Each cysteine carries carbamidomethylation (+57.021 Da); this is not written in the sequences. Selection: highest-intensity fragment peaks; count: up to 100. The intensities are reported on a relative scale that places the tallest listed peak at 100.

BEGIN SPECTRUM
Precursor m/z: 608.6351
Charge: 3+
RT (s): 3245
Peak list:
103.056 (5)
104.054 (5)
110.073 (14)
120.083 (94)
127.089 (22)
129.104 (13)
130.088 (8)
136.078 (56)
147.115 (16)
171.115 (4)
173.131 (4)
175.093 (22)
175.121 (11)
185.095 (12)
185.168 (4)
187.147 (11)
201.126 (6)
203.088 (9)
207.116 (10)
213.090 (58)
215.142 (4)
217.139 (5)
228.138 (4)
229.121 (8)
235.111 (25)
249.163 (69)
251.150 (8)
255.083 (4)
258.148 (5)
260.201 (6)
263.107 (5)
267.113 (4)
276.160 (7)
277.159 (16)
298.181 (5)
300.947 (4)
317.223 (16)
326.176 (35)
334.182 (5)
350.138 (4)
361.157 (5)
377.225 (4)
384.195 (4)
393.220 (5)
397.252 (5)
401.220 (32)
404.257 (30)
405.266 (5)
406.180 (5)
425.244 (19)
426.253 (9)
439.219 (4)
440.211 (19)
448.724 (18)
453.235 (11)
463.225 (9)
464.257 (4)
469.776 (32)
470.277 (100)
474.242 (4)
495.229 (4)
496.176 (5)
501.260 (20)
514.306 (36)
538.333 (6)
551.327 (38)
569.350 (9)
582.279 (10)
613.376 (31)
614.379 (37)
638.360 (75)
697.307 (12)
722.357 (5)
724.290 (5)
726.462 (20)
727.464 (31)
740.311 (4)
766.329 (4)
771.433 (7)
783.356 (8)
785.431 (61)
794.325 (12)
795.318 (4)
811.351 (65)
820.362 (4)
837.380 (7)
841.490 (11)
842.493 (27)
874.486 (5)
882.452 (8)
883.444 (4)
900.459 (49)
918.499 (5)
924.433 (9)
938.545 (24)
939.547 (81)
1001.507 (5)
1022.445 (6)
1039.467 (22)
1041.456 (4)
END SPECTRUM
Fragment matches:
ion	m/z
y1	147.115
y2	260.201
y3	317.223
y4	404.257
y5	551.327
y6	638.360
y7	785.431
y7 2+	393.220
y8	900.459
b2	203.088
b4	453.235
b5	582.279
b6	697.307
b7	811.351
b7 2+	406.180
b8	924.433
b9	1039.467
y1-H2O	129.104
y1-NH3	130.088
y8-H2O	882.452
b7-NH3	794.325
b9-NH3	1022.445
a2	175.093
a7	783.356
SGL internal	258.148
DFS internal	350.138
LDFS internal	463.225
LHED internal	495.229
immonium M	104.054
immonium H	110.073
immonium F	120.083
Plausible peptides:
#1 AMLHEDNLDFSFSGLK (99%)
Monoisotopic mass: 1822.8560 Da | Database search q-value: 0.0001 | Source protein: tRNA N6-adenosine threonylcarbamoyltransferase (tsaD, A0A1D2LWQ3) | Organism: Brochothrix thermosphacta | Precursor neutral mass: 1822.883 Da | Order not shown by the fragments: A1-M2, L3-H4

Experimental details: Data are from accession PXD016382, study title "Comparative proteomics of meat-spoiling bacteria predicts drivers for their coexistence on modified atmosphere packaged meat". Recorded for this sample: material: bacterial cells; medium: meat simulation medium; time: exponential growth phase. Protease used: trypsin. Precursors were fragmented using HCD; instrument: Q Exactive HF-X.